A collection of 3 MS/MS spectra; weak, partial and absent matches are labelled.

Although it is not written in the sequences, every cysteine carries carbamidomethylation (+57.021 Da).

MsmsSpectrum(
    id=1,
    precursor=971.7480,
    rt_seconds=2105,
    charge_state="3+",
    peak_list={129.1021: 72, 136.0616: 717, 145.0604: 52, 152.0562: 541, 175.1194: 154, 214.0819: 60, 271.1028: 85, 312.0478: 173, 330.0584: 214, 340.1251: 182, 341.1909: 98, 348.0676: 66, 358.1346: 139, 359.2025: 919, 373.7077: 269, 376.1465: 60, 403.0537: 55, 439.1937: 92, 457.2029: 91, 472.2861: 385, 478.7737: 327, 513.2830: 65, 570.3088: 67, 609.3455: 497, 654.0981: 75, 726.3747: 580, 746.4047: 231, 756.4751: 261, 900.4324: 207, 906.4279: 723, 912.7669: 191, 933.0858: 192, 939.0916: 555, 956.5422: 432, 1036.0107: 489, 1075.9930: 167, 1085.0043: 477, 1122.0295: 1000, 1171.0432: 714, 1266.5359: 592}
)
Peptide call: SGSGSVGN(deam)GS(ph)SRY(ph)SPSQNSPIHHIPSR
P(correct): 0.60
Could also be: SGSGSVGNGSSRYS(ph)PSQNS(ph)PIHHIPSR as its M+1 isotope (confidence 0.15)
Measured neutral mass: 2912.222 Da
Fragment ions for the first candidate: 359.2025 = y3; 726.3747 = y13-H2O 2+; 939.0916 = precursor-H3PO4 3+; 609.3455 = y5; 1085.0043 = y19-H3PO4 2+; 956.5422 = y8; 472.2861 = y4; 478.7737 = y8 2+; 373.7077 = y6 2+; 746.4047 = y6; 175.1194 = y1; 358.1346 = b5-H2O; 341.1909 = y3-H2O; 457.2029 = b6-H2O; 271.1028 = b4-H2O; 570.3088 = y10-H2O 2+; 513.2830 = y9-H2O 2+; 376.1465 = b5; 214.0819 = b3-H2O; 145.0604 = b2

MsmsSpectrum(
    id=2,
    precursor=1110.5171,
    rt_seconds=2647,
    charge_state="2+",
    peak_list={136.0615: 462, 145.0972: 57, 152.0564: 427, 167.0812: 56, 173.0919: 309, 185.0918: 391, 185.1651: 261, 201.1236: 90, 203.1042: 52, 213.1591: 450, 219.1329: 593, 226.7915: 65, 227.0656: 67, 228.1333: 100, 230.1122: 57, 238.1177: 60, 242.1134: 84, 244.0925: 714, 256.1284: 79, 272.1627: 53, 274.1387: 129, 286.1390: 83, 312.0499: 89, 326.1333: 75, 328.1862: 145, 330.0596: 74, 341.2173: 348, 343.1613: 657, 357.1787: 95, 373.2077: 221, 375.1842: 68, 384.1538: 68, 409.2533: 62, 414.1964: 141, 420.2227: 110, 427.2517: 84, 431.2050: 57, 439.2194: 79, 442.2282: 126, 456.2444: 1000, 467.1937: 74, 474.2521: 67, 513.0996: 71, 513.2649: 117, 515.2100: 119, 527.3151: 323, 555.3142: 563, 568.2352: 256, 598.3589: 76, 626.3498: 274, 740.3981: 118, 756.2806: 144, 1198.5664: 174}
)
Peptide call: LVQDVANNTNEEAGDGTTTATV
P(correct): 0.90
Share of listed intensity explained: 72%; Backbone bonds with an ion: 8 of 21; Protein match: 60 kDa heat shock protein, mitochondrial (HSPD1, P10809); Measured neutral mass: 2219.020 Da
Fragment ions: 456.2444 = b4; 244.0925 = QD internal; 343.1613 = VQD internal; 219.1329 = y2; 555.3142 = b5; 213.1591 = b2; 185.0918 = TT-H2O internal; 341.2173 = b3; 527.3151 = a5; 173.0919 = TA internal; 626.3498 = b6; 185.1651 = a2; 373.2077 = y4-H2O; 1198.5664 = b11; 414.1964 = QDVA internal; 274.1387 = TTA internal; 442.2282 = VQDV internal; 740.3981 = b7; 228.1333 = VQ internal; 201.1236 = y2-H2O; 286.1390 = DVA internal; 439.2194 = b4-NH3; 256.1284 = TTA-H2O internal; 598.3589 = a6; 375.1842 = TTTA internal; 474.2521 = y5-H2O; 145.0972 = TA-CO internal; 272.1627 = y3-H2O; 203.1042 = TT internal

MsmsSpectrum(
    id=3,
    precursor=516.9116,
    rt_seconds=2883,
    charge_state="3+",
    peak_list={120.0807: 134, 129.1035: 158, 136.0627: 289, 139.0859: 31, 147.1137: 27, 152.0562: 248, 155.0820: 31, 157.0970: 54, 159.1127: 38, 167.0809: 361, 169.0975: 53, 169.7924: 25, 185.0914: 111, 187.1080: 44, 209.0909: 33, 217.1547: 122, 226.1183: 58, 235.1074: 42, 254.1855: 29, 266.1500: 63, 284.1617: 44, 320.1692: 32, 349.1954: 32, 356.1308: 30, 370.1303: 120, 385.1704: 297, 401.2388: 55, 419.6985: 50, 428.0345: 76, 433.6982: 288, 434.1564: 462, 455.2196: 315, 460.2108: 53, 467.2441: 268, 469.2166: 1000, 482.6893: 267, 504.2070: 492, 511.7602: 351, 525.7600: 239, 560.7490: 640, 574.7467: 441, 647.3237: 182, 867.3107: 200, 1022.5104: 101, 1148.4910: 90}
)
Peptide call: RYS(ph)DHAGPAIPSVV
P(correct): 0.99
Share of listed intensity explained: 55%; Backbone bonds with an ion: 6 of 13; Protein match: MAP/microtubule affinity-regulating kinase 3 (MARK3, P27448); Measured neutral mass: 1547.713 Da
Fragment ions: 469.2166 = b9-H3PO4 2+; 434.1564 = b7 2+; 574.7467 = b10 2+; 167.0809 = PS-H2O internal; 385.1704 = b7-H3PO4 2+; 433.6982 = b8-H3PO4 2+; 482.6893 = b8 2+; 525.7600 = b10-H3PO4 2+; 867.3107 = b7; 217.1547 = y2; 370.1303 = b5 2+; 185.0914 = PS internal; 1148.4910 = b10; 266.1500 = PSV-H2O internal; 226.1183 = AGP internal; 401.2388 = y4; 157.0970 = PS-CO internal; 169.0975 = PA internal; 284.1617 = PSV internal; 187.1080 = SV internal; 159.1127 = SV-CO internal; 320.1692 = b2; 155.0820 = GP internal

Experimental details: The specimen is from Homo sapiens. Sample details: material: cancer cell line. The peptides result from digestion with trypsin. Acquisition was done on Q Exactive Plus.